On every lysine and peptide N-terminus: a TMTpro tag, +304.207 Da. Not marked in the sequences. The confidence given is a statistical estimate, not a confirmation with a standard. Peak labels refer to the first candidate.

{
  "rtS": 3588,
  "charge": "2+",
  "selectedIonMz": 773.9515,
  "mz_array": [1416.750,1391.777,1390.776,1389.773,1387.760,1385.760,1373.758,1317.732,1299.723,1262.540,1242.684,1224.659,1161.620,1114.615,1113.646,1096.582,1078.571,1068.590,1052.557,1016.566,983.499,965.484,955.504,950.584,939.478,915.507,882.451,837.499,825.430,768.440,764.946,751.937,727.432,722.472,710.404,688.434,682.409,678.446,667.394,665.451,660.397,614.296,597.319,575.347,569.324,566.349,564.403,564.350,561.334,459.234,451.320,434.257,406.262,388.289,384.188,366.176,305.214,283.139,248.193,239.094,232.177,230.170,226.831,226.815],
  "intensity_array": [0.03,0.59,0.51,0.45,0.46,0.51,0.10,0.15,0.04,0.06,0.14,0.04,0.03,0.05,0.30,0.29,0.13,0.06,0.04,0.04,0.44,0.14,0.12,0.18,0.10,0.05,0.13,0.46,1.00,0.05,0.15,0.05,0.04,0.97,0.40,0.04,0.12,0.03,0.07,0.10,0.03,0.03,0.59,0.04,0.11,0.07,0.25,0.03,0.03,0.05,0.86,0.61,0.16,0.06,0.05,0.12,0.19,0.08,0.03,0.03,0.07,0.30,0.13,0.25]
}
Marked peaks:
whole tag: 305.214
a1: 406.262
b1: 434.257
y1: 451.320
y2: 564.403
a2: 569.324
b2: 597.319
y3: 665.451
a3: 682.409
b3: 710.404
y4: 722.472
p-18(2+): 764.946
b4: 825.430
y5: 837.499
b5: 882.451
y6: 950.584
a6: 955.504
b6-18: 965.484
b6: 983.499
a7: 1068.590
b7-18: 1078.571
b7: 1096.582
y7: 1113.646
Match: EYIDGTIK
Chance of being right: 99%
Close rivals: none
Modifications: only the fixed ones | Formula: C58[13C]14H117N11[15N]4O21 | Explained intensity: 61% | Bonds covered: 7 of 7 | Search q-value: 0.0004 | From protein: DNA polymerase I (polA, Q6MPP6) | Position in protein: 740-747 | Taxon: Bdellovibrio bacteriovorus | Order not fixed by the main ion series: none

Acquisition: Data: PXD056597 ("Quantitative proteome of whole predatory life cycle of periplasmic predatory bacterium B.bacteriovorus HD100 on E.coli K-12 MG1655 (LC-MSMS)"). Species sampled: Bdellovibrio bacteriovorus HD100. Sample conditions: strain: HD100 and K-12 MG1655; material: cell pellet; genotype: wild type; medium: Ca/HEPES buffer. The peptides come from proteins digested with trypsin. Instrument: Orbitrap Fusion Lumos.